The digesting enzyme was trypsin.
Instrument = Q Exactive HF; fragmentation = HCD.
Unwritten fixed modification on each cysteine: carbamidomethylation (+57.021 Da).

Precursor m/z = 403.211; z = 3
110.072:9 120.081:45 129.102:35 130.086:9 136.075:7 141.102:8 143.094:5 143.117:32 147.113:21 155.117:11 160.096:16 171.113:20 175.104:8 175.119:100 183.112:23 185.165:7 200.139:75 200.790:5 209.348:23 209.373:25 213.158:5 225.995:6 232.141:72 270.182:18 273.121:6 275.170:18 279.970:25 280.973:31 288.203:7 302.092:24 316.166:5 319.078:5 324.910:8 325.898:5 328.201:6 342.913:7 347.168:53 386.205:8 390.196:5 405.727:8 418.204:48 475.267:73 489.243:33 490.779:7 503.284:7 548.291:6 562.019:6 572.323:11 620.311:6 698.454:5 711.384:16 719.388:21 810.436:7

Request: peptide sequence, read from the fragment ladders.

The 3+ precursor ion, m/z 403.211, has neutral mass 1206.611 Da.

y-ion series, C-terminus onward, starting at 19.018 (water plus a proton):
y1 175.119: +156.101 = R
y2 232.141: +57.022 = G
y3 347.168: +115.027 = perhaps D
y4 418.204: +71.036 = A
y5 489.243: +71.039 = A
Subtracting the last y ion from MH+: 718.38 = an unresolved gap

From a start of one proton (1.007), the b ions read from the N-terminal end:
b2 200.139: +199.132 = a gap consistent with A + K
b3 328.201: +128.062 = Q
b4 475.267: +147.066 = F
b5 572.323: +97.056 = P
b6 719.388: +147.065 = F

Together the steps give {199.132}QFPFAA{115.027}GR, with each open stretch written as its mass.

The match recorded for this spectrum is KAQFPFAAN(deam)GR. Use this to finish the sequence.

KA accounts for the 199.132 gap (calc. 199.132).
N(deam) accounts for the 115.027 gap (calc. 115.027).
The whole peptide comes to 1206.615 Da, against 1206.611 measured.

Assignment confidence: 99%
Explained peaks:
175.12,y1
200.14,b2
475.27,b4
232.14,y2
347.17,y3
418.20,y4
120.08,immonium F
489.24,y5
183.11,b2-NH3
719.39,b6
572.32,b5
328.20,b3
316.17,internal-PFA